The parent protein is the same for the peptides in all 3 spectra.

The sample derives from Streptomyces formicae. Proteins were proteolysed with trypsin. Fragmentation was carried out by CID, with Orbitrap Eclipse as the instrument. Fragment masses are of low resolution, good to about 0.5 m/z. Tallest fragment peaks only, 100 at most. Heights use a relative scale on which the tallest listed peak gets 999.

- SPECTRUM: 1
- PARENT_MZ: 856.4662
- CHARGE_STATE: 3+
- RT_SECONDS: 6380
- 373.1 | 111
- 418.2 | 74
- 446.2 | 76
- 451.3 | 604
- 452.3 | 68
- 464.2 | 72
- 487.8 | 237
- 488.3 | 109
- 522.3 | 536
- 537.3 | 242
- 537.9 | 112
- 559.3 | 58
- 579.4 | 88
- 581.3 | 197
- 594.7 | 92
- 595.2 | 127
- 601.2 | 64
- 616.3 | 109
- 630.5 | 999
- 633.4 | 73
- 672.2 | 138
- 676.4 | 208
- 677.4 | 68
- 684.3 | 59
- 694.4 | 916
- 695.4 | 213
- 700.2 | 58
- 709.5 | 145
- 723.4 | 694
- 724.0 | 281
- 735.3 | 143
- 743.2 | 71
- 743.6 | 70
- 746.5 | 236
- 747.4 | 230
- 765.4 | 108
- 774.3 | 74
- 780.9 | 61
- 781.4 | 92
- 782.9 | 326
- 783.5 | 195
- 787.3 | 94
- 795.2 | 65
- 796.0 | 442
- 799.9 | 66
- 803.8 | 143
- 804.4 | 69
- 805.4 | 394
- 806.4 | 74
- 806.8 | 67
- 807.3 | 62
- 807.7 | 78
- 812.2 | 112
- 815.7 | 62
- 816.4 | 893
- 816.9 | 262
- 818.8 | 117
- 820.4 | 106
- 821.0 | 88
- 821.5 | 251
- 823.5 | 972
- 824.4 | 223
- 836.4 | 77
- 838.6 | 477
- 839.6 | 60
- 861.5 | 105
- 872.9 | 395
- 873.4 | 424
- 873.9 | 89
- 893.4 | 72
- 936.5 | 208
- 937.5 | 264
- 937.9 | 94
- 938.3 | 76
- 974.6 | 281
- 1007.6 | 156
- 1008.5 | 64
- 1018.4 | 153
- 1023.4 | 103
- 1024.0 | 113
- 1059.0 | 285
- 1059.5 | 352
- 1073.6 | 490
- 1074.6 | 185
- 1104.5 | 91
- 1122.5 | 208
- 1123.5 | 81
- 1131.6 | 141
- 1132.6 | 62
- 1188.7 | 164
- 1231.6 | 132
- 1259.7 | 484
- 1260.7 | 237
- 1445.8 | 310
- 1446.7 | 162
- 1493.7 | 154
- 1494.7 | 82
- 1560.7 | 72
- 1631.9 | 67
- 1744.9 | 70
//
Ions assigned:
630.5,b10(2+)
823.5,y5
694.4,y4
816.4,b13(2+)
723.4,b11(2+)
451.3,y1
522.3,y2
1073.6,b8
1259.7,b10
873.4,b14(2+)
805.4,y5-H2O
1059.5,b18(2+)
1445.8,b11
974.6,b7
937.5,b15(2+)
1260.7,b10 isotope
487.8,b7(2+)
746.5,b5
824.4,y5 isotope
695.4,y4 isotope
936.5,y6
676.4,y4-H2O
1122.5,y8
1074.6,b8 isotope
1188.7,b9
1446.7,b11 isotope
1007.6,y7
595.2,b9(2+)
1024.0,b17(2+)
861.5,b6
1104.5,y8-H2O
579.4,y3
1123.5,y8 isotope
633.4,b4
1560.7,b12
1744.9,b14
452.3,y1 isotope
1631.9,b13
1008.5,y7 isotope
780.9,b12(2+)
Best hit: (+304.21)-GTGLIDIVDAWDAIEDGAK(+304.21)
Certainty: 0.99

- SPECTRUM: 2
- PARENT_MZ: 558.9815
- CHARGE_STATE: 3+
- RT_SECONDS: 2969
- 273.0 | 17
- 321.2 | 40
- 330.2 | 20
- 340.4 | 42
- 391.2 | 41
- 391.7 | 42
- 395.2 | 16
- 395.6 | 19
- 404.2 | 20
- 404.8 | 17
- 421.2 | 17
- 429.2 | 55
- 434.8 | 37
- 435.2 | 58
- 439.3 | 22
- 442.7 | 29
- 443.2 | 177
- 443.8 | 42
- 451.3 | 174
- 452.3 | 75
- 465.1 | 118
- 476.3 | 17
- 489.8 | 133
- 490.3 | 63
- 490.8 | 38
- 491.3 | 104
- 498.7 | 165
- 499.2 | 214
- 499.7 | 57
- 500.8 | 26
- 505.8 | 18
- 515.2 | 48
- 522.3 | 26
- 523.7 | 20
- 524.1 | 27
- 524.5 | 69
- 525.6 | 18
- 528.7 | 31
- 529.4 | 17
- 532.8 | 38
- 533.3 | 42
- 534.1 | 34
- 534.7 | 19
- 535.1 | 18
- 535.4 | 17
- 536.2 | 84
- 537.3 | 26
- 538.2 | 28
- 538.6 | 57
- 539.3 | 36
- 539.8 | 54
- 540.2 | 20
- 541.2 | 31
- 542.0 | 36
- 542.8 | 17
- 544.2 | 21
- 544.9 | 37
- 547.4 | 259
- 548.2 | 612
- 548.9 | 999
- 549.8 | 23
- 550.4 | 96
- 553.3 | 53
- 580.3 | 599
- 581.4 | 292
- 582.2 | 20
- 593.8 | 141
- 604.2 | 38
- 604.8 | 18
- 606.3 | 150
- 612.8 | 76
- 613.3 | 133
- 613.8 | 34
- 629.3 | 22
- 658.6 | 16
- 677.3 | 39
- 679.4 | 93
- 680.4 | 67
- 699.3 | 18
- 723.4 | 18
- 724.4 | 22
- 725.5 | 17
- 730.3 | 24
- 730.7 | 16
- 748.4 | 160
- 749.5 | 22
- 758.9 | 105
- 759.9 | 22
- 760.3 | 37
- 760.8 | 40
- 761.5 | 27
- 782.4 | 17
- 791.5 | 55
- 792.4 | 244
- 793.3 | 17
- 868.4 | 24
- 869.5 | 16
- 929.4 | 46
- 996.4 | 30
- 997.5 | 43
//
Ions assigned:
548.2,b8(2+)
580.3,y2
581.4,y2 isotope
499.2,b7(2+)
451.3,y1
606.3,y8-NH3(2+) or y8-H2O(2+)
489.8,b7-H2O(2+)
613.3,b9(2+)
679.4,y3
533.3,a3
996.4,b7
868.4,b6
724.4,b4
869.5,b6 isotope
Best hit: (+304.21)-AANYGSQVEK(+304.21)
Certainty: 0.98

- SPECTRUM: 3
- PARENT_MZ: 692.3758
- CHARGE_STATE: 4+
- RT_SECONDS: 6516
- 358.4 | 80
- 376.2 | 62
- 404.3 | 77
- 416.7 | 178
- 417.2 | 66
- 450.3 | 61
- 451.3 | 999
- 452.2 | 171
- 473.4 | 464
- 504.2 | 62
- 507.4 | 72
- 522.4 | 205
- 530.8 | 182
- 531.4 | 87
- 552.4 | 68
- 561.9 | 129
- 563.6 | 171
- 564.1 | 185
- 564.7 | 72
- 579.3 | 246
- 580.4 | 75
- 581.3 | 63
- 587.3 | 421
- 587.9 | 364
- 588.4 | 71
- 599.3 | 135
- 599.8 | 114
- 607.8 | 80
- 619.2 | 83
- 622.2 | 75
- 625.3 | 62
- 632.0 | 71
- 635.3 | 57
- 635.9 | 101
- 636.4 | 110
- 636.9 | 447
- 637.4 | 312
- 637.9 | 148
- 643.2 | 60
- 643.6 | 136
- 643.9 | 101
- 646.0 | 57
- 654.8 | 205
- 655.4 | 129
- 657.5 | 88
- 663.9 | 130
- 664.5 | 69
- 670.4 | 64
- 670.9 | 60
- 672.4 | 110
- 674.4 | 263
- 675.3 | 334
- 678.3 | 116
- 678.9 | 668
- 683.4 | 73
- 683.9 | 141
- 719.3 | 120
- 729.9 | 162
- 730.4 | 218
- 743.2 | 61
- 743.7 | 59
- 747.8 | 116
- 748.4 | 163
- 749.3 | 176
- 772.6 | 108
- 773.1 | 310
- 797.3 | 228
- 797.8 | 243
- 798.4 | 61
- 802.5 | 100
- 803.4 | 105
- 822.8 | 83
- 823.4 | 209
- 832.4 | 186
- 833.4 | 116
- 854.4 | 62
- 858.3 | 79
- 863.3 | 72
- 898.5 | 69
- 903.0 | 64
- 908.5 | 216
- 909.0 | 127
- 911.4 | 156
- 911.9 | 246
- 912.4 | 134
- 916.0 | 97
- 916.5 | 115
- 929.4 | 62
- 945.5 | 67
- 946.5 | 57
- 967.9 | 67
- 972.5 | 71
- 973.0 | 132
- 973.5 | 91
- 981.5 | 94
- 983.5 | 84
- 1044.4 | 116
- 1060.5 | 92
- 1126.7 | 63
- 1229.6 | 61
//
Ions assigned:
451.3,y1
473.4,b7(2+)
636.9,b10(2+)
587.3,b9(2+)
579.3,y3
797.8,y12(2+)
823.4,y5
654.8,y9(2+)
522.4,y2
832.4,b6
452.2,y1 isotope
729.9,b12(2+)
911.4,y14(2+)
973.0,b16(2+)
561.9,y8(2+)
719.3,b5
833.4,b6 isotope
747.8,y11(2+)
916.0,b15(2+)
1060.5,b8
822.8,b13(2+)
580.4,y3 isotope
967.9,y15(2+)
945.5,b7
376.2,b1
Best hit: (+304.21)-AQGTGLIDIVDAWDAIEDGAK(+304.21)
Certainty: 0.99

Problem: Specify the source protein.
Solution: Outer membrane stress sensor protease DegS (KY5_2774, A0A291Q840).

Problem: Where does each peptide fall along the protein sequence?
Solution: AANYGSQVEK (510-519), AQGTGLIDIVDAWDAIEDGAK (625-645), GTGLIDIVDAWDAIEDGAK (627-645).

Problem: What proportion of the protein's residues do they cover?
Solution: Covered: 31 of 1094 residues = 3%.